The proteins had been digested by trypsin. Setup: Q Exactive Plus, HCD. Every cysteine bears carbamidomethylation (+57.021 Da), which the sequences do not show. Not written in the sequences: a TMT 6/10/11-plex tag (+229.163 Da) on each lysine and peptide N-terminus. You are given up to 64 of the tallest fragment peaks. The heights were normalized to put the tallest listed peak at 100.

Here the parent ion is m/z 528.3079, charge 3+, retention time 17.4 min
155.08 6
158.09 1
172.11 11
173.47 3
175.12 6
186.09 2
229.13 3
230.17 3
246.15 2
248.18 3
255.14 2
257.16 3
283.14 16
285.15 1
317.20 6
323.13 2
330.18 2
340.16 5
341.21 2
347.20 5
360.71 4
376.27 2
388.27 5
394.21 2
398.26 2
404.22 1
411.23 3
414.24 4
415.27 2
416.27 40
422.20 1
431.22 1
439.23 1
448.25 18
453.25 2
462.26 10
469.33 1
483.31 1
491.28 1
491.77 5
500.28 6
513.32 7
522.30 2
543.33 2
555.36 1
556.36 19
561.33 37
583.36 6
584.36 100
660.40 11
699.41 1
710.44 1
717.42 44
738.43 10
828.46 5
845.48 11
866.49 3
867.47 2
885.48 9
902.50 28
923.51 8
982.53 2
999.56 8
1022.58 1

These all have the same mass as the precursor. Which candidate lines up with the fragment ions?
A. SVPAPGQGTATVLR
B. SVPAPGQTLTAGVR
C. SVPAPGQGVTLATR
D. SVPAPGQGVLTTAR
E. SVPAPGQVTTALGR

D - SVPAPGQGVLTTAR.

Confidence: confident
Interpreted peaks: int(PG) at 155.08; y(1)-NH3 at 158.09; y(1) at 175.12; int(GQ) at 186.09; y(2)-NH3 at 229.13; whole tag at 230.17; y(2) at 246.15; int(PGQ) at 283.14; int(QGV) at 285.15; b(1) at 317.20; y(3)-NH3 at 330.18; int(PGQG) at 340.16; y(3) at 347.20; a(2) at 388.27; b(2)-H2O at 398.26; y(8)-H2O 2+ at 414.24; b(2) at 416.27; y(4)-NH3 at 431.22; int(PGQGV) at 439.23; y(4) at 448.25; y(10)-H2O 2+ at 491.28; y(10)-NH3 2+ at 491.77; y(10) 2+ at 500.28; b(3) at 513.32; precursor-H2O 3+ at 522.30; y(5)-H2O at 543.33; a(4) at 556.36; y(5) at 561.33; b(4) at 584.36; y(6) at 660.40; y(7)-H2O at 699.41; a(6) at 710.44; y(7) at 717.42; b(6) at 738.43; y(8)-NH3 at 828.46; y(8) at 845.48; b(7) at 866.49; y(9)-NH3 at 885.48; y(9) at 902.50; b(8) at 923.51; y(10)-NH3 at 982.53; y(10) at 999.56; b(9) at 1022.58